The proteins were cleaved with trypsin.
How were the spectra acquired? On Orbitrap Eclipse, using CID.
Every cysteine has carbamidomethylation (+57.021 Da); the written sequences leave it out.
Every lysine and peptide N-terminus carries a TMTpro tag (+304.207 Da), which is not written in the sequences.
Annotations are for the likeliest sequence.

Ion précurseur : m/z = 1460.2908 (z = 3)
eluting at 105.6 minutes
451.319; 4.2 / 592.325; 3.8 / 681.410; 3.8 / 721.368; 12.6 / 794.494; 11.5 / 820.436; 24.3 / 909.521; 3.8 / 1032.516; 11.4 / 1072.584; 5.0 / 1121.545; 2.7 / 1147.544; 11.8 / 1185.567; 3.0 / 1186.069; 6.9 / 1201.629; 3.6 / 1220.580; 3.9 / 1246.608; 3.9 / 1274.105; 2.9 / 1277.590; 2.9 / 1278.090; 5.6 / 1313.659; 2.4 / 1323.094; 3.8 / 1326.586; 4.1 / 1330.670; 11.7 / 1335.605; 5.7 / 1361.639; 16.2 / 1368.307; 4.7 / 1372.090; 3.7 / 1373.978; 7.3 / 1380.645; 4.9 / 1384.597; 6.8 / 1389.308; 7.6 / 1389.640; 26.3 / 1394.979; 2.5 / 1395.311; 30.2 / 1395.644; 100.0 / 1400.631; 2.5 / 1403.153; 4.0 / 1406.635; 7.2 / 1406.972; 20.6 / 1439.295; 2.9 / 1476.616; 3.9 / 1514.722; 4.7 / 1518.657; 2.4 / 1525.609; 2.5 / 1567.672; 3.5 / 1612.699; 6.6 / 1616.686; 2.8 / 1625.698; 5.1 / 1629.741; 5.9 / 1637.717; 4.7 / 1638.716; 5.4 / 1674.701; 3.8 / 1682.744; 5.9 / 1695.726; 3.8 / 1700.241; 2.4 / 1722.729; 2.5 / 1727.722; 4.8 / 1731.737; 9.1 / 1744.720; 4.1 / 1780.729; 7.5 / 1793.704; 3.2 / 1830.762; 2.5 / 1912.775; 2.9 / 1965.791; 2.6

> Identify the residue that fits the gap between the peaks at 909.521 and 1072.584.
The step is 163.063; tyrosine (Y) has residue mass 163.063 and matches it.

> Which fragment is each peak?
  451.319 y1
  592.325 b3
  681.410 y3
  721.368 b4
  794.494 y4
  820.436 b5
  909.521 y5
  1032.516 b7
  1072.584 y6
  1147.544 b8
  1185.567 b16²⁺
  1186.069 b16²⁺ isotope
  1201.629 y7
  1246.608 b9
  1277.590 b18-H3PO4²⁺
  1278.090 b18-H3PO4²⁺ isotope
  1326.586 b18²⁺
  1330.670 y8
  1361.639 b10
  1514.722 y10-H3PO4
  1567.672 y21-H3PO4²⁺
  1612.699 y10
  1629.741 y11-H3PO4
  1637.717 b12
  1638.716 b12 isotope
  1727.722 y11

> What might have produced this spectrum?
1) SAEEVPDDVDM[Oxidation]EGNKES[Phospho]DDS[Phospho]DEEYDLTEK - confident

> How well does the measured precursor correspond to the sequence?
The expected m/z is 1460.2936, making the error -1.9 ppm.

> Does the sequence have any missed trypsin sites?
The count is 1, after K15.